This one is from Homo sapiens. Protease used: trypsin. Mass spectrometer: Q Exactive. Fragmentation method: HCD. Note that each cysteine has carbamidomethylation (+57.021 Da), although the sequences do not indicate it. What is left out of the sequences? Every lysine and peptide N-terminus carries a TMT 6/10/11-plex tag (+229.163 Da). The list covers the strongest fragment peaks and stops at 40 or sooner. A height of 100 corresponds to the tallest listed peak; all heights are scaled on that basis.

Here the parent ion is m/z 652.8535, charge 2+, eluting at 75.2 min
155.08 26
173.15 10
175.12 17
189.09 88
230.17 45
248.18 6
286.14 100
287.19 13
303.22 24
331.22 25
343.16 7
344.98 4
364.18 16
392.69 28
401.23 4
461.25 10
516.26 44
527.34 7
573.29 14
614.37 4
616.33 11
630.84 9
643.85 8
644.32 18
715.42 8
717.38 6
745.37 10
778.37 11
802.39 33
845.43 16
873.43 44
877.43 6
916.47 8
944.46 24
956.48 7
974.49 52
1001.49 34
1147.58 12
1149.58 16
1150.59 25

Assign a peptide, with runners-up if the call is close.
TPVSTEQASR, probability 99%

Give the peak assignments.
y1 175.12
whole tag 230.17
a1 303.22
b1 331.22
y4 461.25
b3 527.34
b4 614.37
precursor-18^2 643.85
b5 715.42
y7 778.37
y8 877.43
y9-18 956.48
y9 974.49

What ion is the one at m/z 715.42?
At m/z 715.42 the ion is b5, which denotes the first 5 residues (TPVST), charge 1+.